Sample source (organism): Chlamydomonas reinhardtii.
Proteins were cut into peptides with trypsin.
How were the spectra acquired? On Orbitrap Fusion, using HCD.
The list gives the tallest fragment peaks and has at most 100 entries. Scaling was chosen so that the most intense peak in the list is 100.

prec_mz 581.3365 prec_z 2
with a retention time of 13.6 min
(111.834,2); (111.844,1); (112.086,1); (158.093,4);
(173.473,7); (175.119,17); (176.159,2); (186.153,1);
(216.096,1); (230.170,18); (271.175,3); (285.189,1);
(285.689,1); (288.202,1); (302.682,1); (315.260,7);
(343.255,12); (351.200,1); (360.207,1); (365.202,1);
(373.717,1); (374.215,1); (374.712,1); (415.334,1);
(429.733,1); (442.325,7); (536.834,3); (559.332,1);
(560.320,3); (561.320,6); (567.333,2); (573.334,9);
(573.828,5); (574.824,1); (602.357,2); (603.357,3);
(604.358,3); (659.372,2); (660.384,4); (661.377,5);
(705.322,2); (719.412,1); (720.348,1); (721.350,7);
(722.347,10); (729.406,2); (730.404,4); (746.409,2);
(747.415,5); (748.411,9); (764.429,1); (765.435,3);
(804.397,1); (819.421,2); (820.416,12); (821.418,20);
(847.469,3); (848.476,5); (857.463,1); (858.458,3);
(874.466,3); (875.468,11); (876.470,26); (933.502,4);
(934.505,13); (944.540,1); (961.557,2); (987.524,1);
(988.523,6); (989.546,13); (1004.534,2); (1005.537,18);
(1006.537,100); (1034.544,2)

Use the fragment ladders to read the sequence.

For precursor m/z 581.3365 and charge 2+: neutral mass 1160.658 Da.

y ladder from the C-terminus, baseline water + proton = 19.018:
y1 175.119: +156.101 = R
y2 288.202: +113.083 = L/I
y? 560.320: +272.118 = residues left unassigned
y? 720.348: +160.028 = C(+57.02)
y? 819.421: +99.073 = V
Between the last y ion and the whole peptide (MH+): 342.24 = L/I with the terminal +229.16

b ions: N-terminus first, starting mass one proton (1.007):
b1 343.255: +342.248 = L/I with the terminal +229.16
b2 442.325: +99.070 = V
b3 602.357: +160.032 = C(+57.02)
b4 659.372: +57.015 = G
b5 746.409: +87.037 = S
b6 874.466: +128.057 = Q
Step from the final b ion to the whole peptide (MH+ - H2O): 269.19 = a gap (could be L/I + R, in either order)

The matched sequence, [TMT6plex]-LVC[Carbamidomethyl]GSQIR, has a theoretical mass of 1160.654 Da. Telling L from I takes more than these masses.

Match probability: 99%
Assignments: {"R-NH3 immonium": 112.086, "y1-NH3": 158.093, "y1": 175.119, "cleaved tag": 230.170, "y2-NH3": 271.175, "y2": 288.202, "a1": 315.260, "b1": 343.255, "b2": 442.325, "y5": 560.320, "b3": 602.357, "b4": 659.372, "y6": 720.348, "b5": 746.409, "y7": 819.421, "b6": 874.466}